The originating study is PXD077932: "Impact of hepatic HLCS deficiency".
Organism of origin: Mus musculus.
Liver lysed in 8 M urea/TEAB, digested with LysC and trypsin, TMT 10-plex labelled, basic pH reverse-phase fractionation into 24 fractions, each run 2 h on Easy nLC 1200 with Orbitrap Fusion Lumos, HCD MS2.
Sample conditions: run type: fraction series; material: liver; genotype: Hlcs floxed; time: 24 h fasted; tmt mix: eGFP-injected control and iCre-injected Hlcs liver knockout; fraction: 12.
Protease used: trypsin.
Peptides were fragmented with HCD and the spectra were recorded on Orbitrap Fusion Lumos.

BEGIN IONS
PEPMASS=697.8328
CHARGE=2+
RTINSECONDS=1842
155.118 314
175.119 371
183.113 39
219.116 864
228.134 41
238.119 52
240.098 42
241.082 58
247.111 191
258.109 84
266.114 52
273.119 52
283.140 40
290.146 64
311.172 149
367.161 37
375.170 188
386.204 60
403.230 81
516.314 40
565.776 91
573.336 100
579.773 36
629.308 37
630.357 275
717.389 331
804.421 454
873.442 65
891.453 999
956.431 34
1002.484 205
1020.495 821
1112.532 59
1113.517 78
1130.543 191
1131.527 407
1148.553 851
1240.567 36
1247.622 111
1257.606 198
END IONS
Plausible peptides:
- M(+15.99)VQESSSGGLLDR, very high
Mods: oxidation on M1
Formula: C55H95N17O23S
Theoretical neutral mass: 1393.6507 Da
Bond coverage: 12 of 12
Protein match: Glutaminase liver isoform, mitochondrial (Gls2, Q571F8)
Protein positions: 118-130
Species: Mus musculus
Stretches of unproven order: none
Identified fragments:
* 175.119 = y(1)
* 290.146 = y(2)
* 403.230 = y(3)
* 516.314 = y(4)
* 573.336 = y(5)
* 630.357 = y(6)
* 717.389 = y(7)
* 804.421 = y(8)
* 891.453 = y(9)
* 1020.495 = y(10)
* 1148.553 = y(11)
* 1247.622 = y(12)
* 247.111 = b(2)
* 375.170 = b(3)
* 273.119 = y(2)-NH3
* 386.204 = y(3)-NH3
* 873.442 = y(9)-H2O
* 1002.484 = y(10)-H2O
* 1130.543 = y(11)-H2O
* 1131.527 = y(11)-NH3
* 565.776 = y(11)-H2O(2+)
* 183.113 = b(2)-CH4SO
* 311.172 = b(3)-CH4SO
* 219.116 = a(2)
* 228.134 = int(VQ)
* 240.098 = int(QE-H2O)
* 258.109 = int(QE)